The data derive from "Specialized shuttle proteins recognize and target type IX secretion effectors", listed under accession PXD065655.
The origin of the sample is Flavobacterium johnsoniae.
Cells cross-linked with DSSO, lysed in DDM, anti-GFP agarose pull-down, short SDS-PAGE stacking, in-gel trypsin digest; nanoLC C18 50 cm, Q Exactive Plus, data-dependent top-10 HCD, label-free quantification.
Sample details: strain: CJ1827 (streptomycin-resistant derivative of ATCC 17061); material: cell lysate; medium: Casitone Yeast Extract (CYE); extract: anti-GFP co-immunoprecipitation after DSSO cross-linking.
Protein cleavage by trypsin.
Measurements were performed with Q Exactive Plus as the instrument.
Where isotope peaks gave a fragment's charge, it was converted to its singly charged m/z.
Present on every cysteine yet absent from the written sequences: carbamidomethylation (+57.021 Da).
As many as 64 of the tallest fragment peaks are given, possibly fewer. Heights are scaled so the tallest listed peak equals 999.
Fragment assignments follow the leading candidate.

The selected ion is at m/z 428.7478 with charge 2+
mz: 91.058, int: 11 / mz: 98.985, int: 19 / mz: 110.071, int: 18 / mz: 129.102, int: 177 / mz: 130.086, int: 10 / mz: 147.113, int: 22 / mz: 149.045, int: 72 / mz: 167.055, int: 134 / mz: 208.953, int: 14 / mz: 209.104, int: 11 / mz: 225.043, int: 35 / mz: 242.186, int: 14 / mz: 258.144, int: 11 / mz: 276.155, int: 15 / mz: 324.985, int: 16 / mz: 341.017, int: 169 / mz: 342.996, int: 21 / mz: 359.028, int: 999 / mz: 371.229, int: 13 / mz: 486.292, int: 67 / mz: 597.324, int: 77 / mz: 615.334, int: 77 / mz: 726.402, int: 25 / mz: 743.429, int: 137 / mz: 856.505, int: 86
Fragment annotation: [(129.102, "y1-18"), (147.113, "y1"), (110.071, "imm H"), (209.104, "b2"), (130.086, "y1-17")]
Top hit: HALTSISK (confidence 0.90)
Formula: C37H65N11O12
Precursor error: -0.4 ppm
Explained intensity: 11%
Bonds covered: 2 of 7
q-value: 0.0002
Protein: Six-hairpin glycosidase (BKM63_19760, A0A1J7CKM2)
Location: 283-290
Measured neutral mass: 855.481 Da
Order taken from the database: H1-A2, L3-S7